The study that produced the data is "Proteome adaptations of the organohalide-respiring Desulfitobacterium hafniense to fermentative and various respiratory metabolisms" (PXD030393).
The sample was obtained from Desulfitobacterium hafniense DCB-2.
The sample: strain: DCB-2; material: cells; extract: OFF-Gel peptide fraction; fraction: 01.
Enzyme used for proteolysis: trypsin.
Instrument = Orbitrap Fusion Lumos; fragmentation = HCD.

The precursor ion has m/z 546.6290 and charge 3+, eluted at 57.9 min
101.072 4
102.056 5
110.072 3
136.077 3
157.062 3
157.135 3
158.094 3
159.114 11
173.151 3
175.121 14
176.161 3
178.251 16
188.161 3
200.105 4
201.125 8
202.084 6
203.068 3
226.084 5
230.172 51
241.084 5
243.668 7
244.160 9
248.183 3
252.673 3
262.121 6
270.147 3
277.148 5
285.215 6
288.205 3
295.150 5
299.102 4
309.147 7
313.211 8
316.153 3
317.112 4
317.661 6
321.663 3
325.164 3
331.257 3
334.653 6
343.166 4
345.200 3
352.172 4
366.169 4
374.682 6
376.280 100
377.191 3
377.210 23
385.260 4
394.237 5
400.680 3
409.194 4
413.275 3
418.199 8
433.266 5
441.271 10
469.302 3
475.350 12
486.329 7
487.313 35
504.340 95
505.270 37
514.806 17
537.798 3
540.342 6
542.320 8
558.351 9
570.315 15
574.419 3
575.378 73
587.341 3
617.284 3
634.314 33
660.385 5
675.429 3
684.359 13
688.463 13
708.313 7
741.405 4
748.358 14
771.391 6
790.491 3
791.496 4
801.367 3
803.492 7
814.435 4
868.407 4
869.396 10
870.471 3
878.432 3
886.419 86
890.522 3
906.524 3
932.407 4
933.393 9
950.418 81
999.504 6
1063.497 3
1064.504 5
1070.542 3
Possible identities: {"[+229.1629]-M[+15.9949]QENSDLAQK[+229.1629]": "99%"}
Monoisotopic mass: 1636.8496 Da
Precursor mass error: +9.5 ppm
Intensity explained: 70%
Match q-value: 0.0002
Organism: Desulfitobacterium hafniense
Measured neutral mass: 1636.865 Da
Annotated peaks:
376.280 → y1
504.340 → y2
886.419 → b6-CH4SO
950.418 → b6
575.378 → y3
230.172 → tag ion
505.270 → b2
487.313 → y2-NH3
634.314 → b3
377.210 → b1
570.315 → b3-CH4SO
748.358 → b4
684.359 → b4-CH4SO
688.463 → y4
441.271 → b2-CH4SO
933.393 → b6-NH3
244.160 → y2-NH3 2+
558.351 → y3-NH3
486.329 → y2-H2O
803.492 → y5
999.504 → b7-CH4SO
202.084 → int. NS
771.391 → b5-CH4SO
102.056 → imm. E
932.407 → b6-H2O
299.102 → int. NSD-H2O
101.072 → imm. Q
317.112 → int. NSD
200.105 → int. AQ
203.068 → int. SD
1070.542 → b8-CH4SO
316.153 → int. SDL
252.673 → y2 2+
1063.497 → b7
890.522 → y6
617.284 → b3-NH3